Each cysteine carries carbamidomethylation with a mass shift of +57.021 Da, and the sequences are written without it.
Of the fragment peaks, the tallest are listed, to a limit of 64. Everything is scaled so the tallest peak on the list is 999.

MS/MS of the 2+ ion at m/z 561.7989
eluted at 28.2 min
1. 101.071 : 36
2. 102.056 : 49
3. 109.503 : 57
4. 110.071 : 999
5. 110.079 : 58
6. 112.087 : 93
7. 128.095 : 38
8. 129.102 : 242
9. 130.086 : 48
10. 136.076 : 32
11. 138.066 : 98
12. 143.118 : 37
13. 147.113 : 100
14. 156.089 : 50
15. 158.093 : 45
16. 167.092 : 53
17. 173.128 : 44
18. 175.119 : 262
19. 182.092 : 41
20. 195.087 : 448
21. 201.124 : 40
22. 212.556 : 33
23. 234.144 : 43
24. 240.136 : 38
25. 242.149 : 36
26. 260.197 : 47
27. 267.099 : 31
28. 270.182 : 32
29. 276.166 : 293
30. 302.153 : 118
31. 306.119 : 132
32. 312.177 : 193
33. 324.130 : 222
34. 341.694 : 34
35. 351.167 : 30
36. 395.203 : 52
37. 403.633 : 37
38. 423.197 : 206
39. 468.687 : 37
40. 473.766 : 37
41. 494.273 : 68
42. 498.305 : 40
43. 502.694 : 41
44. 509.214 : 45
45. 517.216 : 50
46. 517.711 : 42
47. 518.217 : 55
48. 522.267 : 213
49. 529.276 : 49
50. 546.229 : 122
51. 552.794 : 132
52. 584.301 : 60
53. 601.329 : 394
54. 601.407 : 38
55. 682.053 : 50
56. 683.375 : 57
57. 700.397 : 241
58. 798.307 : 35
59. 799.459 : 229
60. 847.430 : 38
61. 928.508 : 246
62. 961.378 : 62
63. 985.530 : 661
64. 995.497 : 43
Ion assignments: y1 (175.119); y2 (276.166); y5 (601.329); y6 (700.397); y7 (799.459); y8 (928.508); y9 (985.530); b2 (195.087); b3 (324.130); b4 (423.197); b5 (522.267); b8 (847.430); y1-NH3 (158.093); y5-NH3 (584.301); y6-NH3 (683.375); y6-H2O++ (341.694); b3-H2O (306.119); a2 (167.092); a4 (395.203); a5 (494.273); prec-H2O++ (552.794); imm(E) (102.056); imm(H) (110.071); imm(R-NH3) (112.087)
Putative IDs:
1) HGEVVPVETR, probability 99%
Mods: none
Theoretical neutral mass: 1121.5829 Da
Precursor error: +0.3 ppm
Order taken from the database: P6-E8

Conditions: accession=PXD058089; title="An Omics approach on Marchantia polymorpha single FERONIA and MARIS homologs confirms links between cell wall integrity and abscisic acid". The specimen is from Marchantia polymorpha. The sample: run type: fraction series; material: thallus with rhizoids; pooled conditions: Tak-1, Tak-2, Mpfer-1, Mpmri-1; extract: strong cation exchange fractionation; fraction: SCX fraction 8. The digestion used trypsin. Fragmentation was carried out by HCD, with Q Exactive Plus as the instrument.